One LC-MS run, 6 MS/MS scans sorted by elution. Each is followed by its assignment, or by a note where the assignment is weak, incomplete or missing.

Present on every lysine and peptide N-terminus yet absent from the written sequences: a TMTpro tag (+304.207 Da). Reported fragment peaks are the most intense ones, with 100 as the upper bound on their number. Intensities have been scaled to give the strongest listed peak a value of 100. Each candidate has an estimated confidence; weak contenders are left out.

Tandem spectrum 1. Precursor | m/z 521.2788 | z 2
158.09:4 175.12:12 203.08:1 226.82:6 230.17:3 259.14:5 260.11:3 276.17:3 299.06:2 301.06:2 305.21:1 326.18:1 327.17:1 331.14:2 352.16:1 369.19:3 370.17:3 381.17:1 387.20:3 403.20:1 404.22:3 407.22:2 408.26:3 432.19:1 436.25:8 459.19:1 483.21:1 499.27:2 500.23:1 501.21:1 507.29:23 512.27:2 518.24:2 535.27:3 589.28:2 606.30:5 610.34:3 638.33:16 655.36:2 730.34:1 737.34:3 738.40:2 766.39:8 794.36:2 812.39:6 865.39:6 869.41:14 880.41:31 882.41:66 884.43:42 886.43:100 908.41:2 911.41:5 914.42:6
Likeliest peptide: MAMASAR
Probability: 50%
Close rivals: MMAASAR (10%)
The order of two neighbouring residues is in doubt.
Neutral mass: 1040.543 Da
Explained peaks for the first candidate: 158.09 (y1-NH3); 175.12 (y1); 305.21 (whole tag); 387.20 (y4-NH3); 404.22 (y4); 408.26 (a1); 436.25 (b1); 507.29 (b2); 512.27 (prec-H2O(2+)); 518.24 (y5-NH3); 535.27 (y5); 589.28 (y6-NH3); 606.30 (y6); 610.34 (a3); 638.33 (b3)

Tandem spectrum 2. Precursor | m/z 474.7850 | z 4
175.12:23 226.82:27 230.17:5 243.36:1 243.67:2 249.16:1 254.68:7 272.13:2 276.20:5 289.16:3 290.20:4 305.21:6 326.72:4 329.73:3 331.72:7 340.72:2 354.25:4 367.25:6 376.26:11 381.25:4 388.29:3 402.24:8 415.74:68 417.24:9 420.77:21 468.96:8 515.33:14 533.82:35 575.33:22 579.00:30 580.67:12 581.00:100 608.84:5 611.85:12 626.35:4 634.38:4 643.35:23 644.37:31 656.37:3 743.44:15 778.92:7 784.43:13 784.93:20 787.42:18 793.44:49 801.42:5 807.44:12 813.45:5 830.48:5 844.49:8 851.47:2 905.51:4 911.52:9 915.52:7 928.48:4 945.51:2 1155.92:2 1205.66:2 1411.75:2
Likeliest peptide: VDKDAVSRLER
Probability: 90%
Close rivals: n/a
Modifications: only the fixed ones
Intensity explained: 25%
Neutral mass: 1895.111 Da
Explained peaks: 175.12 (y1); 305.21 (whole tag); 415.74 (y7(2+)); 417.24 (y3); 533.82 (b4(2+)); 643.35 (y5-NH3); 813.45 (y7-NH3); 830.48 (y7); 928.48 (y8-NH3); 945.51 (y8)

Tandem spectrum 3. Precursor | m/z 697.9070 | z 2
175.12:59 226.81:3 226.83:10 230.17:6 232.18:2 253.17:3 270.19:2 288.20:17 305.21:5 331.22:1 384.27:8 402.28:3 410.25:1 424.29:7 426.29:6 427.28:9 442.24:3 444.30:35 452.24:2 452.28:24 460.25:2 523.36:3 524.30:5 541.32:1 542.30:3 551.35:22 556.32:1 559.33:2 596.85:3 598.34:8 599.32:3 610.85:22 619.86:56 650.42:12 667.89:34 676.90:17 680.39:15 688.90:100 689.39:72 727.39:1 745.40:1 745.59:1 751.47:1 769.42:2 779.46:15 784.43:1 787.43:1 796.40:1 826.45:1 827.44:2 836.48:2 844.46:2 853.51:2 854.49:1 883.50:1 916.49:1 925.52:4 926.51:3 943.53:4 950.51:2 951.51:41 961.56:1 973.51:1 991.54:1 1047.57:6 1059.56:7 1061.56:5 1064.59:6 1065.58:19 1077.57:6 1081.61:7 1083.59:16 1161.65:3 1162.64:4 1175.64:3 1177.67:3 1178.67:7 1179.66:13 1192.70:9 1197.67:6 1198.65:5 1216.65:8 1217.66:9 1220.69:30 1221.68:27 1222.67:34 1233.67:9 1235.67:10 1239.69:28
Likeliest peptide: FVVEGDLRR
Probability: 99%
Close rivals: n/a
Modifications: only the fixed ones
Intensity explained: 54%
Neutral mass: 1393.799 Da
Explained peaks: 175.12 (y1); 270.19 (int(LR)); 305.21 (whole tag); 331.22 (y2); 424.29 (a1); 426.29 (y3-H2O); 427.28 (y3-NH3); 442.24 (int(GDLR)); 444.30 (y3); 452.28 (b1); 523.36 (a2); 541.32 (y4-H2O); 542.30 (y4-NH3); 551.35 (b2); 559.33 (y4); 598.34 (y5-H2O); 599.32 (y5-NH3); 610.85 (b8(2+)); 650.42 (b3); 688.90 (prec-H2O(2+)); 689.39 (prec-NH3(2+)); 727.39 (y6-H2O); 745.40 (y6); 751.47 (a4); 779.46 (b4); 826.45 (y7-H2O); 827.44 (y7-NH3); 836.48 (b5); 844.46 (y7); 925.52 (y8-H2O); 926.51 (y8-NH3); 943.53 (y8); 951.51 (b6); 1064.59 (b7); 1192.70 (a8); 1220.69 (b8)

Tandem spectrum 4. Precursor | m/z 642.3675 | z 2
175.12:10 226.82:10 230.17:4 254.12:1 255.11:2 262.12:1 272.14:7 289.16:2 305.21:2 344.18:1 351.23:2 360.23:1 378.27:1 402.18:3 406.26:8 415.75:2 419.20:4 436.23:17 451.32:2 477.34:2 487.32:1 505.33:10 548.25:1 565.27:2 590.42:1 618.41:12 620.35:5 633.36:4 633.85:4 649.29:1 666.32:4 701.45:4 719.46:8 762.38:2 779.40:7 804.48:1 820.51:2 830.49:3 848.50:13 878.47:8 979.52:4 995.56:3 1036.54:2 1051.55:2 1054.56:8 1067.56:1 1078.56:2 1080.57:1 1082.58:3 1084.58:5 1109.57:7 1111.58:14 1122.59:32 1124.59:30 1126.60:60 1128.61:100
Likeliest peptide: TVLTEFNR
Probability: 99%
Close rivals: n/a
Modifications: only the fixed ones
Intensity explained: 32%
Neutral mass: 1282.720 Da
Explained peaks: 175.12 (y1); 272.14 (y2-NH3); 289.16 (y2); 305.21 (whole tag); 344.18 (int(LTE)); 378.27 (a1); 406.26 (b1); 419.20 (y3-NH3); 436.23 (y3); 477.34 (a2); 487.32 (b2-H2O); 505.33 (b2); 548.25 (y4-NH3); 565.27 (y4); 590.42 (a3); 618.41 (b3); 633.36 (prec-H2O(2+)); 633.85 (prec-NH3(2+)); 649.29 (y5-NH3); 666.32 (y5); 701.45 (b4-H2O); 719.46 (b4); 762.38 (y6-NH3); 779.40 (y6); 820.51 (a5); 830.49 (b5-H2O); 848.50 (b5); 878.47 (y7); 995.56 (b6)

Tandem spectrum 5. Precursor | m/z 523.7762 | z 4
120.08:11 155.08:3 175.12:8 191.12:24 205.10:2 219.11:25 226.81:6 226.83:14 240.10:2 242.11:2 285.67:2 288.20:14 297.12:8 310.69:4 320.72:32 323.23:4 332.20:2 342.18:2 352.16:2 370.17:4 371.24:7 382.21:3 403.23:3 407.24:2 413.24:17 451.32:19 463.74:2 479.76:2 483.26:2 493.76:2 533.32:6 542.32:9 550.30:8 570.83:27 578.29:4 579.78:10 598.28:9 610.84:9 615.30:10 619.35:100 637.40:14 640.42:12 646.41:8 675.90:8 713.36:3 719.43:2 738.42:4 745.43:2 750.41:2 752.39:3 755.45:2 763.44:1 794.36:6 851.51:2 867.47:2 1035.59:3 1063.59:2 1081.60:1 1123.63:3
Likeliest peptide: TMNTPHGDAITVFDLR
Probability: 90%
Close rivals: n/a
Modifications: only the fixed ones
Intensity explained: 15%
Neutral mass: 2091.076 Da
Explained peaks: 120.08 (imm. F); 175.12 (y1); 288.20 (y2); 403.23 (y3); 493.76 (b6(2+)); 550.30 (y4); 579.78 (b8(2+)); 615.30 (b9(2+)); 713.36 (b11-H2O(2+)); 750.41 (y6); 752.39 (b4)

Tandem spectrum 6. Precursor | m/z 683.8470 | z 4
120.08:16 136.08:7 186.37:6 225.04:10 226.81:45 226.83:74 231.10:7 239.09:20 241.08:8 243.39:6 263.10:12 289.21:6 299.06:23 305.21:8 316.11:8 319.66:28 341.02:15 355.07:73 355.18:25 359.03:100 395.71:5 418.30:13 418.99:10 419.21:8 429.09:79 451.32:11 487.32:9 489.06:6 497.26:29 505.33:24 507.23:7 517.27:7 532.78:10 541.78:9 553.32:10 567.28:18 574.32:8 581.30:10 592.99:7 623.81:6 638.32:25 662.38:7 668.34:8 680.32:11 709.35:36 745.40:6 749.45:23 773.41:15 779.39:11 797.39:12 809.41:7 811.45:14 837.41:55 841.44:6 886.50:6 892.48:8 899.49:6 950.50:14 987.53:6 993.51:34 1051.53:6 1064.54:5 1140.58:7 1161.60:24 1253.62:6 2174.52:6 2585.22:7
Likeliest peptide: LSPFFDEMQATPAPVEDIHGAR
Probability: 90%
Close rivals: n/a
Modifications: only the fixed ones
Intensity explained: 22%
Neutral mass: 2731.359 Da
Explained peaks: 120.08 (imm. F); 305.21 (whole tag); 418.30 (b1); 487.32 (b2-H2O); 497.26 (y9(2+)); 505.33 (b2); 507.23 (int(PFFD)); 532.78 (y10(2+)); 553.32 (y5); 581.30 (y11(2+)); 668.34 (y6); 749.45 (b4); 797.39 (y7); 993.51 (y9); 1064.54 (y10); 1140.58 (b7); 1161.60 (y11); 1253.62 (b8-H2O)

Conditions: Proteolysis: trypsin. These spectra were measured on Orbitrap Fusion Lumos.